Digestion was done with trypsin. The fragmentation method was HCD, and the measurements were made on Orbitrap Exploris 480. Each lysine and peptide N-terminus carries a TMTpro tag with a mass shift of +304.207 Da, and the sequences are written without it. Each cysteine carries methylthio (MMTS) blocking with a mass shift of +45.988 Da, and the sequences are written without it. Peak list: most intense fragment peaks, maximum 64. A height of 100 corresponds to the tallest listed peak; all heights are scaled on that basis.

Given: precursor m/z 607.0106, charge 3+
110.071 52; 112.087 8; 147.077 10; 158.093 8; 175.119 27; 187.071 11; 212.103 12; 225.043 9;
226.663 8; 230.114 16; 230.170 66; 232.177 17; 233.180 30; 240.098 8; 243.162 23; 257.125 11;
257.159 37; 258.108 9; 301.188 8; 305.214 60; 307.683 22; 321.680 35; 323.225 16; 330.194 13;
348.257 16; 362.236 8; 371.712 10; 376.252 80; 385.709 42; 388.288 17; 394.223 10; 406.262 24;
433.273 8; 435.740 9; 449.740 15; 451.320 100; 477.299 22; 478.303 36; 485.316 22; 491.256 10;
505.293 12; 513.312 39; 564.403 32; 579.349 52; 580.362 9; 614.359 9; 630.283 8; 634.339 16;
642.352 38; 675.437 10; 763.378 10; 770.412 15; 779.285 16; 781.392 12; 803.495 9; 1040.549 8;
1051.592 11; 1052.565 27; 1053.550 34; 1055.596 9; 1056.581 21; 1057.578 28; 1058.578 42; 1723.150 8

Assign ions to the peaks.
ion	m/z
y1	451.32
y2	564.40
b1	376.25
b2	513.31
b2 2+	257.16
b3	642.35
b3 2+	321.68
b4	770.41
b4 2+	385.71
b5 2+	449.74
y3-NH3	675.44
y4-NH3	803.50
b6-H2O 2+	491.26
a1	348.26
a2	485.32
a3	614.36
imm(H)	110.07
intact tag	305.21

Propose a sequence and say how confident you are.
AHEQQTQQLK - firm, 99%

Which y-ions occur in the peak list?
y1 and y2.